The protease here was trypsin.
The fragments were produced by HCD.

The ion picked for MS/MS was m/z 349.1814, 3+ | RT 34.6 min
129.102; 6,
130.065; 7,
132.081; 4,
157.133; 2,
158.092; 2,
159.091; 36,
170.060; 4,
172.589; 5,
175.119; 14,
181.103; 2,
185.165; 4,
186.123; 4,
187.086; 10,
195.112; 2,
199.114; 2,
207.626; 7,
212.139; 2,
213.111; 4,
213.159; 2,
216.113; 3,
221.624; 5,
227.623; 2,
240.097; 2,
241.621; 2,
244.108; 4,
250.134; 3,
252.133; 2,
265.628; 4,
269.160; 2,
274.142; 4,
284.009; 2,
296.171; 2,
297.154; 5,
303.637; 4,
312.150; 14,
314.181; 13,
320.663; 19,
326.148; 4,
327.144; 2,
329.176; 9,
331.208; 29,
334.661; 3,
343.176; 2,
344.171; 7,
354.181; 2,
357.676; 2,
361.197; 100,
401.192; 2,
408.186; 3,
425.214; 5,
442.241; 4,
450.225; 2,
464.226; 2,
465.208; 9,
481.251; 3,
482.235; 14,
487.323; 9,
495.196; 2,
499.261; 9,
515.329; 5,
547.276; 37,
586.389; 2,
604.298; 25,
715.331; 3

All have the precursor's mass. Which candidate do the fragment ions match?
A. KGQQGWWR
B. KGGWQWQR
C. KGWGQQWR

Select A (KGQQGWWR).

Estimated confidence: 0.99
Peak annotations: 175.119 -> y1 | 361.197 -> y2 | 181.103 -> y2++ | 547.276 -> y3 | 274.142 -> y3++ | 604.298 -> y4 | 186.123 -> b2 | 314.181 -> b3 | 442.241 -> b4 | 221.624 -> b4++ | 499.261 -> b5 | 250.134 -> b5++ | 343.176 -> b6++ | 158.092 -> y1-NH3 | 344.171 -> y2-NH3 | 172.589 -> y2-NH3++ | 265.628 -> y3-NH3++ | 715.331 -> y5-NH3 | 296.171 -> b3-H2O | 297.154 -> b3-NH3 | 425.214 -> b4-NH3 | 213.111 -> b4-NH3++ | 481.251 -> b5-H2O | 482.235 -> b5-NH3 | 241.621 -> b5-NH3++ | 334.661 -> b6-NH3++ | 216.113 -> int(GW-CO) | 244.108 -> int(GW) | 159.091 -> imm(W)